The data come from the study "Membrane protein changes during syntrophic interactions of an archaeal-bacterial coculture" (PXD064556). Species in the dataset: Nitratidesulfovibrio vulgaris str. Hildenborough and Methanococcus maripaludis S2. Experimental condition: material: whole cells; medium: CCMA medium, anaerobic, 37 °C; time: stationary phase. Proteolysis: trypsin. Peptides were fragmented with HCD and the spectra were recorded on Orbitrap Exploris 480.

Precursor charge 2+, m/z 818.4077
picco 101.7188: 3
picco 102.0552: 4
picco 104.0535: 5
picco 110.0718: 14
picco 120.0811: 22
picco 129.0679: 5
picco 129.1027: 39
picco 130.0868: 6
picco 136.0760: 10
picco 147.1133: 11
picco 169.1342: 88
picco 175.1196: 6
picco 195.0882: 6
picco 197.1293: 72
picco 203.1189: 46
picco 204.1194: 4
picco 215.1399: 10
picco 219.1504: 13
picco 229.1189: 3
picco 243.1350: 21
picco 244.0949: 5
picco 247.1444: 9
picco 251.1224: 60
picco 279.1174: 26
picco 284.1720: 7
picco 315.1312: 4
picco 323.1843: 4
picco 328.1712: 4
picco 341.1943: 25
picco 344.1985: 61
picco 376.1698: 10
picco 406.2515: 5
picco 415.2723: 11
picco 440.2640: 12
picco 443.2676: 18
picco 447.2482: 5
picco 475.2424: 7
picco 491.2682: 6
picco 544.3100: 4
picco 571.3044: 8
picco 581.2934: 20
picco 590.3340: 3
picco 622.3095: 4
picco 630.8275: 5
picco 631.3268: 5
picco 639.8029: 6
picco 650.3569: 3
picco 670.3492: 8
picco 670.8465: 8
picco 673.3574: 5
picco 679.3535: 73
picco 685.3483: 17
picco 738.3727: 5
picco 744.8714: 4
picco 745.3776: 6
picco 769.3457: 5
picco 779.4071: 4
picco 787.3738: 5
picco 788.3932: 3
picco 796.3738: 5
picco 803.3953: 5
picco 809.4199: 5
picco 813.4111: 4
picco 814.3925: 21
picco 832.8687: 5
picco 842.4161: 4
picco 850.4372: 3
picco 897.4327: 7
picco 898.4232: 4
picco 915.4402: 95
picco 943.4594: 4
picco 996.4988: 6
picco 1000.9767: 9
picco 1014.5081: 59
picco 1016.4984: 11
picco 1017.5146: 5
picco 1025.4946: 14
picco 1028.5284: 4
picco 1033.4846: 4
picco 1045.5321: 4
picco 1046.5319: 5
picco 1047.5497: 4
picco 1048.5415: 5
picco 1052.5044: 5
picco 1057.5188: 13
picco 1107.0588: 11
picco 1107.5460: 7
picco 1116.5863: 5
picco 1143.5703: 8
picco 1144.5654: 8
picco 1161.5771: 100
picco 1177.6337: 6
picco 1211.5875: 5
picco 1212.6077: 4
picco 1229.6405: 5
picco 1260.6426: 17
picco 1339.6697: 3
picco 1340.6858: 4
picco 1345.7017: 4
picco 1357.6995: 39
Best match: FMPVFVTENMVGHK
How sure: almost certain, 99%
Other candidates: -
Modified residues: none; Molecular formula: C75H114N18O19S2; Protein match: Small ribosomal subunit protein uS19 (rpsS, Q72CH6); Residues: 57-70; Taxon: Nitratidesulfovibrio vulgaris; Observed mass: 1634.801 Da; Residues whose order the peaks leave open: none
Explained peaks: 102.06 -> imm. E, 104.05 -> imm. M, 110.07 -> imm. H, 120.08 -> imm. F, 129.10 -> y1-H2O, 130.09 -> y1-NH3, 147.11 -> y1, 169.13 -> int PV-CO, 195.09 -> int GH, 197.13 -> int PV, 219.15 -> int VF-CO, 244.09 -> int EN, 247.14 -> int VF, 251.12 -> a2, 279.12 -> b2, 284.17 -> y2, 323.18 -> y3-H2O, 328.17 -> int MPV, 341.19 -> y3, 344.20 -> int PVF, 376.17 -> b3, 440.26 -> y4, 443.27 -> int PVFV, 475.24 -> b4, 571.30 -> y5, 581.29 -> y10^2, 622.31 -> b5, 630.83 -> y11^2, 631.33 -> y11^2+i, 670.35 -> y12-H2O^2, 670.85 -> y12-NH3^2, 673.36 -> int PVFVTE, 679.35 -> y12^2, 685.35 -> y6, 744.87 -> y13^2, 745.38 -> y13^2+i, 796.37 -> y7-H2O, 814.39 -> y7, 897.43 -> y8-H2O, 915.44 -> y8, 996.50 -> y9-H2O, 1014.51 -> y9, 1143.57 -> y10-H2O, 1144.57 -> y10-H2O+i, 1161.58 -> y10, 1260.64 -> y11, 1357.70 -> y12